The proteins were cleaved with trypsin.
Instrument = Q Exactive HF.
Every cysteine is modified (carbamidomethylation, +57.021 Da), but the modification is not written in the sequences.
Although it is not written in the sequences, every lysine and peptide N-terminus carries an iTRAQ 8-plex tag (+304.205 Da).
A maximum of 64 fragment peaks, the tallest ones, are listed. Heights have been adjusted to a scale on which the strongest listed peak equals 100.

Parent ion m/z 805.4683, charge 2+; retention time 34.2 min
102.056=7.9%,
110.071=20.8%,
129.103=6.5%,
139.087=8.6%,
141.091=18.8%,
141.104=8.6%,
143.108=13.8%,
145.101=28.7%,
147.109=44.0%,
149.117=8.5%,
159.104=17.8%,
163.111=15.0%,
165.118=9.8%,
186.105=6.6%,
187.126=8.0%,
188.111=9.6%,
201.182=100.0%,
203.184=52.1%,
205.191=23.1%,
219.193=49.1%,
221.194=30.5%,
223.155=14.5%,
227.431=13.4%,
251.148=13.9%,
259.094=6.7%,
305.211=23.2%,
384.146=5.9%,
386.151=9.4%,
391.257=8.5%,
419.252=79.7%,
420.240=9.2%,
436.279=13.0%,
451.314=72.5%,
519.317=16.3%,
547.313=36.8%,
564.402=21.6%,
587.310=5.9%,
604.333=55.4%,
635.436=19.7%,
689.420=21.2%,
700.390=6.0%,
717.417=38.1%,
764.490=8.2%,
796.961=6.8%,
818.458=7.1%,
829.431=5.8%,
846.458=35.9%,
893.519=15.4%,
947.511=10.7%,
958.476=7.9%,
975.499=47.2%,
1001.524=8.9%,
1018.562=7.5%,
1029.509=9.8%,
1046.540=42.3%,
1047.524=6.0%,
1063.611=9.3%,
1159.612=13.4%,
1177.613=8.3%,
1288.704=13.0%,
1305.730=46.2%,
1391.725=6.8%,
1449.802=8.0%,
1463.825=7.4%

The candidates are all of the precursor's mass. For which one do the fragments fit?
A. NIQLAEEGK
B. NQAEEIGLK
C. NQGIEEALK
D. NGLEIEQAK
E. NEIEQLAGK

The answer is NQGIEEALK, option C.

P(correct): 0.99
Identified fragments:
y1	451.314
y2	564.402
y3	635.436
y4	764.490
y5	893.519
y7	1063.611
b1	419.252
b2	547.313
b3	604.333
b4	717.417
b5	846.458
b6	975.499
b7	1046.540
b8	1159.612
b3-NH3	587.310
b4-NH3	700.390
b5-NH3	829.431
b6-NH3	958.476
b7-NH3	1029.509
a1	391.257
a2	519.317
a4	689.420
a5	818.458
a6	947.511
precursor-NH3 2+	796.961
immonium E	102.056
tag ion	305.211